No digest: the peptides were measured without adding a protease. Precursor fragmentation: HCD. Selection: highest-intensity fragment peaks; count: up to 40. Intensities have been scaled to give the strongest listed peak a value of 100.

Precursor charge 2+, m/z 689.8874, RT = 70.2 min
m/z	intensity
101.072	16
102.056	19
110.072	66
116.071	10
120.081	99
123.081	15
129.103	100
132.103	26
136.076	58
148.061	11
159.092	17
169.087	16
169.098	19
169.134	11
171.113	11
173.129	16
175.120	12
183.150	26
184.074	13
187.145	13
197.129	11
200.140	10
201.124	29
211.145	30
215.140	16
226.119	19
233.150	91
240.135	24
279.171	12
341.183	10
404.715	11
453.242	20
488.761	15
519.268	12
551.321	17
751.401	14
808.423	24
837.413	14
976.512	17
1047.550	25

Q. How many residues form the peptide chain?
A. Its length is 15 residues.

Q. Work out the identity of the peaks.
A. 132.10 -> y1+ | 233.15 -> y2+ | 211.15 -> b2+ | 551.32 -> b6+ | 751.40 -> b8+ | 808.42 -> b9+ | 976.51 -> b11+ | 1047.55 -> b12+ | 215.14 -> y2-H2O+ | 183.15 -> a2+ | 226.12 -> internal-GPA | 240.14 -> internal-PAA | 341.18 -> internal-PAAT | 102.06 -> immonium E

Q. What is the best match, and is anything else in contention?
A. PLPAATAEGPAAVTL
Certainty: 0.99
Also possible: none close

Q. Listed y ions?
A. y1 and y2.

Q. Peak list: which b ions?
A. b2, b6, b8, b9, b11 and b12.

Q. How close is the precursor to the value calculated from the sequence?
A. The calculated m/z equals 689.8825; accordingly, the error equals +7.2 ppm.

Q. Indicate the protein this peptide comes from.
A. Heat shock protein beta-1 (Hspb1, P14602), residues 58 to 72.